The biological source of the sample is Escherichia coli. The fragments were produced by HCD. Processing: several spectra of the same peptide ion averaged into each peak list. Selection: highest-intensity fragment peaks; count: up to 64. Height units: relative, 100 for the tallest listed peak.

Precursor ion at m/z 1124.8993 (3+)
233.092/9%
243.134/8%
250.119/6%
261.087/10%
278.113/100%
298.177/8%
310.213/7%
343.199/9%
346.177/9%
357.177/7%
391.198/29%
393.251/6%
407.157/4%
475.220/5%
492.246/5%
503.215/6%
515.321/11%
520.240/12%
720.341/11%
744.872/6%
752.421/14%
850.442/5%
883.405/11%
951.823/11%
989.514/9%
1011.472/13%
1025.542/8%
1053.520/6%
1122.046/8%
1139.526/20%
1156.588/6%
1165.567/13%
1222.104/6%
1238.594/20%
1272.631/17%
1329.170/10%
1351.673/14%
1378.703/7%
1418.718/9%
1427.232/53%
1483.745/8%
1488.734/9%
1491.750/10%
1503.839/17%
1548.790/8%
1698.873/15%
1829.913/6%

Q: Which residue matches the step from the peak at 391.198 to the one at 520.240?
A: A difference of 129.042 is observed; it matches glutamate (E), residue mass 129.043.

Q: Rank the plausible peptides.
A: YNIEPVITLSHFEMPLHLVQQYGSWTNR
Est. probability: 99%

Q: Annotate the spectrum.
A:
ion	m/z
int IE	243.134
a2	250.119
b2-NH3	261.087
b2	278.113
int PVI	310.213
int NIE	357.177
b3	391.198
a4	492.246
b4-NH3	503.215
b4	520.240
y6	720.341
y12++	744.872
y7	883.405
y8	1011.472
y17++	1053.520
y18++	1122.046
y9	1139.526
y19++	1165.567
y20++	1222.104
y10	1238.594
y21++	1272.631
y22++	1329.170
y11	1351.673
y23++	1378.703
y24-NH3++	1418.718
y24++	1427.232
b25-NH3++	1483.745
y12	1488.734
y25++	1491.750
y14	1698.873
y15	1829.913

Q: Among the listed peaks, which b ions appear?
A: b2, b3 and b4.